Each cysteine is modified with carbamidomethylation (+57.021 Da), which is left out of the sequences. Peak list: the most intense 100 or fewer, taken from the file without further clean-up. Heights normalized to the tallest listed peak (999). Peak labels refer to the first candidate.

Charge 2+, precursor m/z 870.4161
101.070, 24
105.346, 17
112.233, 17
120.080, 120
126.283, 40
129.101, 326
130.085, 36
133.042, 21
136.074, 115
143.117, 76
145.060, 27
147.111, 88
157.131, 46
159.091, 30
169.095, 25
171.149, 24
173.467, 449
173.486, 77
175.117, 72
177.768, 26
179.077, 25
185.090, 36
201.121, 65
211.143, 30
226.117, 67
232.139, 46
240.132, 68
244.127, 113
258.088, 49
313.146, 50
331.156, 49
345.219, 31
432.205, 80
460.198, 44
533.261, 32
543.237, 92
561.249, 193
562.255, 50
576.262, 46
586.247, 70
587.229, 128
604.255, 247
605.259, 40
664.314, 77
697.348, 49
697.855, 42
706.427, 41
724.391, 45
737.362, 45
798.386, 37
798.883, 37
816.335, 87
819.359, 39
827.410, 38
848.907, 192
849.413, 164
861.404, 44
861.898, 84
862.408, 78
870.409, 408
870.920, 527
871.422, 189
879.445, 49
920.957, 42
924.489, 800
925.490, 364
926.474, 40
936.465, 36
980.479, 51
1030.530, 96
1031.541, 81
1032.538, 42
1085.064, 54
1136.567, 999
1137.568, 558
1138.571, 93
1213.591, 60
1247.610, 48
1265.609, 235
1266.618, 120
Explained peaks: 120.080 [immonium F] | 145.060 [b(1)] | 175.117 [y(1)] | 232.139 [y(2)] | 244.127 [int. DK] | 345.219 [y(3)] | 460.198 [int. SDKE] | 576.262 [a(5)] | 586.247 [b(5)-H2O] | 587.229 [b(5)-NH3] | 604.255 [b(5)] | 605.259 [b(5)+i] | 697.348 [y(12)(2+)] | 697.855 [y(12)(2+)+i] | 798.386 [y(14)(2+)] | 798.883 [y(14)(2+)+i] | 816.335 [b(7)] | 861.404 [precursor-H2O(2+)] | 861.898 [precursor-NH3(2+)] | 870.409 [precursor(2+)] | 924.489 [y(8)] | 925.490 [y(8)+i] | 1136.567 [y(10)] | 1137.568 [y(10)+i] | 1138.571 [y(10)+2i] | 1247.610 [y(11)-H2O] | 1265.609 [y(11)] | 1266.618 [y(11)+i]
Rank 1: (+43.01)-TSDKEPDPFSFTIGR
Conf.: 0.90
Modifications: carbamylation on the N-terminus; Chemical formula: C76H114N20O27; Cleavages seen: 8 of 14; Stretches of unproven order: S2-D3, P6-D7, P8-T12

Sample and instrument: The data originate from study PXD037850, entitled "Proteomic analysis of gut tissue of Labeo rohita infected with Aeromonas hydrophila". Organism of origin: Labeo rohita. The sample: material: intestine tissue; treatment: vehicle (PBS injection); time: 48 hours post infection. Proteins were digested with trypsin. Measured on Orbitrap Fusion (HCD).